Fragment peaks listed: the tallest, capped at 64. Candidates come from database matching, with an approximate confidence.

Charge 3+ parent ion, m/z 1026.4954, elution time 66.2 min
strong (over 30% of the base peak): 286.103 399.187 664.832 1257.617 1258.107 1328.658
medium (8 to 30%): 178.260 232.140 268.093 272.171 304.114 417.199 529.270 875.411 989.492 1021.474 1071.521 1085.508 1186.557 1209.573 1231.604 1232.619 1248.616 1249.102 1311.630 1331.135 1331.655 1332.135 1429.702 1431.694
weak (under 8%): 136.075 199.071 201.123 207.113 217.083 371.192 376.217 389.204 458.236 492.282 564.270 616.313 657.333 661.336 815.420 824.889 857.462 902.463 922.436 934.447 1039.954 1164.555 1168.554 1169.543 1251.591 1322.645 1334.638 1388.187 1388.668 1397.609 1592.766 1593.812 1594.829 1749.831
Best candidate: DTSLFPFEKEGPHYTPPISNYQAPEGR - 0.99
Calculated monoisotopic mass: 3076.4567 Da; Mass error: +2.5 ppm; Matched intensity: 67%; From protein: Large ribosomal subunit protein mL40 (Mrpl40, Q9Z2Q5); Organism: Mus musculus; Order not fixed by the main ion series: D1-T2, P6-G11, P12-H13, P17-I18, N20-Y21, P24-E25, G26-R27
Marked peaks:
y2 232.14
y4 458.24
y5 529.27
y6 657.33
y8 934.45
y9 1021.47
y11 1231.60
y11++ 616.31
y12 1328.66
y12++ 664.83
y13 1429.70
y14 1592.77
y22++ 1257.62
y23++ 1331.14
b2 217.08
b3 304.11
b4 417.20
b5 564.27
b11 1251.59
b14++ 824.89
b15 1749.83
b15++ 875.41
y12-NH3 1311.63
y22-H2O++ 1248.62
y22-NH3++ 1249.10
y23-NH3++ 1322.65
b2-H2O 199.07
b3-H2O 286.10
b4-H2O 399.19
a4 389.20
int. SL 201.12
immonium Y 136.08
y22++ isotope 1258.11

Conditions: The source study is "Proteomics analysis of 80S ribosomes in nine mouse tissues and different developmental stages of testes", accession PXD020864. Sampled organism(s): Mus musculus. Experimental condition: material: kidney; time: adult; extract: 80S ribosome (monosome) proteins. Protease for the digest: trypsin. Note that the data were acquired on Orbitrap Fusion Lumos with HCD fragmentation.